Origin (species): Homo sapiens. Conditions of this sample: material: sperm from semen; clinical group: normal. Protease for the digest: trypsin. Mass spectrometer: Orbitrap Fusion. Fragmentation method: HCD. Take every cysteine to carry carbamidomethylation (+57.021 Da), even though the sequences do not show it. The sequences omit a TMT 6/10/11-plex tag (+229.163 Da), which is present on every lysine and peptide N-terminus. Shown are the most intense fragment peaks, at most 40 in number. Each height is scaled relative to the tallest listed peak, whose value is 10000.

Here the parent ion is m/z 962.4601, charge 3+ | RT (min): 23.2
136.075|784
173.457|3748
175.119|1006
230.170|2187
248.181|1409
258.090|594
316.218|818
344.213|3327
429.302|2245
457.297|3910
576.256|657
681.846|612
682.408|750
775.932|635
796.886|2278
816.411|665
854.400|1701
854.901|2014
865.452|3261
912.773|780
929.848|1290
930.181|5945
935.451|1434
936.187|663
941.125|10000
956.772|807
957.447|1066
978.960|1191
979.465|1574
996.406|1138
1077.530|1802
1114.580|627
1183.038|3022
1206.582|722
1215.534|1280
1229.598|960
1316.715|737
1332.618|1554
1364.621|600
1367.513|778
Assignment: NIPQM[+15.9949]SFDDTEREPDQTFSLNR - 90%
Chemical formula: C119[13C]4H190N33[15N]O44S | Calculated monoisotopic mass: 2884.3500 Da | Mass error: +2.9 ppm | Bond coverage: 10 of 21 | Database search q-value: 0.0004 | Species: Homo sapiens
Fragment ions:
| m/z | ion |
|---|---|
| 175.119 | y1 +R |
| 865.452 | y7 |
| 1077.530 | y9 +PD |
| 1206.582 | y10 +E |
| 681.846 | y11++ +R |
| 796.886 | y13++ +TE |
| 854.400 | y14++ +D |
| 344.213 | b1 +N |
| 457.297 | b2 +I |
| 682.408 | b4 +PQ |
| 1114.580 | b8-CH4SO |
| 1229.598 | b9-CH4SO |
| 316.218 | a1 |
| 429.302 | a2 |
| 941.125 | parent-CH4SO+++ |
| 956.772 | parent-NH3+++ |
| 230.170 | cleaved tag |
| 854.901 | y14++ 13C |